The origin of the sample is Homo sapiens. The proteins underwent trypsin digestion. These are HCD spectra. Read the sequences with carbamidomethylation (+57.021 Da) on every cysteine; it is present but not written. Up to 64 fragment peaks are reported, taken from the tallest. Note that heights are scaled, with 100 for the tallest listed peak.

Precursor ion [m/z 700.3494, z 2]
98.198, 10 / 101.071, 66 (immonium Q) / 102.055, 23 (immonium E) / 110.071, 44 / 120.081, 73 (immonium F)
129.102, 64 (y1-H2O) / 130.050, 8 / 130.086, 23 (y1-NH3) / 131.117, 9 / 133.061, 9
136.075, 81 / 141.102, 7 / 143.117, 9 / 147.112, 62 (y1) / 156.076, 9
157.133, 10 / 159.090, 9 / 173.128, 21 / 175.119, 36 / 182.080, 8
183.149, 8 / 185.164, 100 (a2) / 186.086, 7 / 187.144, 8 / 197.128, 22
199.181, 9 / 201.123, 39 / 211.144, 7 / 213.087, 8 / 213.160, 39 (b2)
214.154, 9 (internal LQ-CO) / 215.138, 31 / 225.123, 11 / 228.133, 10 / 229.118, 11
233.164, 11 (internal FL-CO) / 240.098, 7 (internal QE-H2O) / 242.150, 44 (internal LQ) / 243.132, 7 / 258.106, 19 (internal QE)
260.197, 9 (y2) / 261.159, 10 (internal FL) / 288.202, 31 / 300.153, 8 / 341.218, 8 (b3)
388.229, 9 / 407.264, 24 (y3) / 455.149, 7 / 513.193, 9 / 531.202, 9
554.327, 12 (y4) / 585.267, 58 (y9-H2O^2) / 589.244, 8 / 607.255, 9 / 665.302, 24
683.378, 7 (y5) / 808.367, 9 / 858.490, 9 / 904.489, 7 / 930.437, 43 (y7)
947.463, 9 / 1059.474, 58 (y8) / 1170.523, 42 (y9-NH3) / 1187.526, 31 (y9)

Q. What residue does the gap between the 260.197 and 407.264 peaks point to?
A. The match is phenylalanine (F): gap 147.067, residue mass 147.068.

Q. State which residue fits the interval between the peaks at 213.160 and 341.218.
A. The two peaks differ by 128.058; this matches glutamine (Q), residue mass 128.059.

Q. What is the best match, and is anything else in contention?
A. VLQESCEFFLK (confident, 99%)

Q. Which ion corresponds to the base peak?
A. mz=185.164; ion=a2; description=the first 2 residues (VL), charge 1+, minus CO